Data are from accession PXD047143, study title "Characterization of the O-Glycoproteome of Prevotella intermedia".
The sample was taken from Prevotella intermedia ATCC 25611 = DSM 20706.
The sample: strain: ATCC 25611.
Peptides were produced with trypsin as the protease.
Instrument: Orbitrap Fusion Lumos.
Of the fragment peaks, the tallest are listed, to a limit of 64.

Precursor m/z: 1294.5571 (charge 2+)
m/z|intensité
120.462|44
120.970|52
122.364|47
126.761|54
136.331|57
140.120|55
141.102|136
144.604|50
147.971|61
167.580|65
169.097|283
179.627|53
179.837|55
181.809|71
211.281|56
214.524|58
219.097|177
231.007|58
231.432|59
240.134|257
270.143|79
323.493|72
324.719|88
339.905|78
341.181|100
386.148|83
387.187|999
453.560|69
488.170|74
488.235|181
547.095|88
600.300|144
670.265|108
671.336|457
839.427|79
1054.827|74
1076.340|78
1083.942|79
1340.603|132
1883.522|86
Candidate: KAAAEEAPANEEETSANEEETPAAE
Assignment confidence: very likely
Next best: none
Modified residues: none; Theoretical neutral mass: 2587.1045 Da; Mass error: -1.9 ppm; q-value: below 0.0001; Protein match: Small ribosomal subunit protein uS2 (rpsB, A0A2D3L7X2)
Peak annotations:
141.102: int(AP-CO)
169.097: int(AP)
219.097: y_2
240.134: int(APA)
270.143: int(TPA)
341.181: int(TPAA)
387.187: y_4
488.235: y_5
600.300: b_6
670.265: int(PANEEE)
671.336: b_7
839.427: b_9
1340.603: b_13